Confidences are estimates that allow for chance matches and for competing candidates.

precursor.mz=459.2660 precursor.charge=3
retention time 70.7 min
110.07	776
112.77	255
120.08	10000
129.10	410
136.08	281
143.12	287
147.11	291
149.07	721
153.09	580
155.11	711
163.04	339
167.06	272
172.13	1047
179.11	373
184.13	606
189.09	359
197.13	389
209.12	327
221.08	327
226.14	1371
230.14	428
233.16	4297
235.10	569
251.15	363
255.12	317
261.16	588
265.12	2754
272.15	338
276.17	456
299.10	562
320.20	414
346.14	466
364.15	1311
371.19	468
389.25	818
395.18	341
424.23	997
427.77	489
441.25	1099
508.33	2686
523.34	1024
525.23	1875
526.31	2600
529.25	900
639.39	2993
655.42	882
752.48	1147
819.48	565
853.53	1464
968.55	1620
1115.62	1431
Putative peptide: FIFDTLLHLTR
Assignment confidence: probable, 90%
Modified residues: none
Chemical formula: C66H102N16O16
Calculated monoisotopic mass: 1374.7660 Da
Matched intensity: 55%
Bonds covered: 8 of 10
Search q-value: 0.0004
Observed mass: 1374.776 Da
Stretches of unproven order: F1-I2, T10-R11
Fragment matches: 110.07 is Imm-H, 120.08 is Imm-F, 233.16 is a2+, 251.15 is int LH, 261.16 is b2+, 276.17 is y2+, 320.20 is y5++, 346.14 is int FDT-H2O, 364.15 is int FDT, 389.25 is y3+, 526.31 is y4+, 639.39 is y5+, 752.48 is y6+, 853.53 is y7+, 968.55 is y8+, 1115.62 is y9+

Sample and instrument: Protease for the digest: trypsin.